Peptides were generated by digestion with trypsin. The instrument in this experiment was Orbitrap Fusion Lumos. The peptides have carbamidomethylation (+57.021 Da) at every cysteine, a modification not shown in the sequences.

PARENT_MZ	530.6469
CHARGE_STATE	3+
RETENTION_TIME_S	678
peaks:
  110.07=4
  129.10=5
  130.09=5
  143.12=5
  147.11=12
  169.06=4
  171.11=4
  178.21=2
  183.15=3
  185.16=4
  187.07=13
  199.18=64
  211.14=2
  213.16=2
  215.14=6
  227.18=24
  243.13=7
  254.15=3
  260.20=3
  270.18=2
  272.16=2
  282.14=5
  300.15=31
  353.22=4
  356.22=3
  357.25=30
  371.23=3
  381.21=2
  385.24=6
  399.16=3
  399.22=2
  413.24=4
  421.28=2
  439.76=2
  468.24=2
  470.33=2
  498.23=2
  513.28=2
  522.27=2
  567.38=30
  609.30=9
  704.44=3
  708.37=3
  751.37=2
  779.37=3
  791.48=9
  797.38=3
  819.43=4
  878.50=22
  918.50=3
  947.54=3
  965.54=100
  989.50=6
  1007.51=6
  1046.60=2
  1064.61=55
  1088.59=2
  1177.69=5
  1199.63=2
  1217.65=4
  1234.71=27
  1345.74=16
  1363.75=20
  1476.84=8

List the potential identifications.
ILEGLVSSSHPLPLK
Estimated confidence: very strong
Could also be: none

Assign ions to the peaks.
y1 (147.11), y2 (260.20), y3 (357.25), y4 (470.33), y5 (567.38), y6 (704.44), y7 (791.48), y8 (878.50), y8++ (439.76), y9 (965.54), y10 (1064.61), y11 (1177.69), y12 (1234.71), y13 (1363.75), y14 (1476.84), b2 (227.18), b3 (356.22), b4 (413.24), y1-H2O (129.10), y1-NH3 (130.09), y9-H2O (947.54), y10-H2O (1046.60), y13-H2O (1345.74), a2 (199.18), a4 (385.24), int(GL-CO) (143.12), int(EG-H2O) (169.06), int(GL) (171.11), int(PL-CO) (183.15), int(LV-CO) (185.16), int(EG) (187.07), int(PL) (211.14), int(LV) (213.16), int(LE-CO) (215.14), int(LE) (243.13), int(GLV) (270.18), int(LEG-H2O) (282.14), int(LEG) (300.15), int(SSSH) (399.16), int(EGLV) (399.22), int(PLPL) (421.28), H immonium (110.07)

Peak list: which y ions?
y1, y2, y3, y4, y5, y6, y7, y8, y9, y10, y11, y12, y13 and y14.

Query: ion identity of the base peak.
The ion y9 accounts for m/z 965.54: the last 9 residues (SSSHPLPLK), charge 1+.